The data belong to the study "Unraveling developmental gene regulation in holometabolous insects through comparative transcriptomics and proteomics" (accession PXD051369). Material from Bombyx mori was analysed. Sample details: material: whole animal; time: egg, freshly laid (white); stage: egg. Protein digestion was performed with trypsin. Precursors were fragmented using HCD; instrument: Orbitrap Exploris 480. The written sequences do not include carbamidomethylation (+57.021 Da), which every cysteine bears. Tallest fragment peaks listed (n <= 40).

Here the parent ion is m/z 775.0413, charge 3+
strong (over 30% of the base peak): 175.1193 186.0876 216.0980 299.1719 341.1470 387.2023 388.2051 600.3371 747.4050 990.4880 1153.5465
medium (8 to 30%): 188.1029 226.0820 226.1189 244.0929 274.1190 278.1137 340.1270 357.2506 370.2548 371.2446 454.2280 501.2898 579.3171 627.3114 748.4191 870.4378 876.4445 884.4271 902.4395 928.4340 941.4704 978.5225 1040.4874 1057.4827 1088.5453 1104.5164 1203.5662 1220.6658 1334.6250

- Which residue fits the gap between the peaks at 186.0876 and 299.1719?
  They sit 113.0843 apart, and that matches leucine or isoleucine (L/I) (residue mass 113.0841).

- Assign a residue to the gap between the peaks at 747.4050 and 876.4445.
  Delta = 129.0395; match: glutamate (E) (residue mass 129.0426).

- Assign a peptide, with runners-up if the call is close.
  NALAQETEAELYNEFPDQIK
Match probability: 99%
Lower-ranked matches: n/a

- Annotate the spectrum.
  600.3371 y5
747.4050 y6
341.1470 PDQ internal
990.4880 y8
299.1719 b3
1153.5465 y9
186.0876 b2
1057.4827 b10
876.4445 y7
454.2280 PDQI internal
928.4340 b9
627.3114 b6

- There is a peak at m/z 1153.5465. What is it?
  It is y9 at m/z 1153.5465: the last 9 residues (YNEFPDQIK), charge 1+.

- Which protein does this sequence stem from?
  Rab7 (732902, Q1HQ77), residues 172 to 191.

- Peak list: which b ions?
  b2, b3, b6, b9 and b10.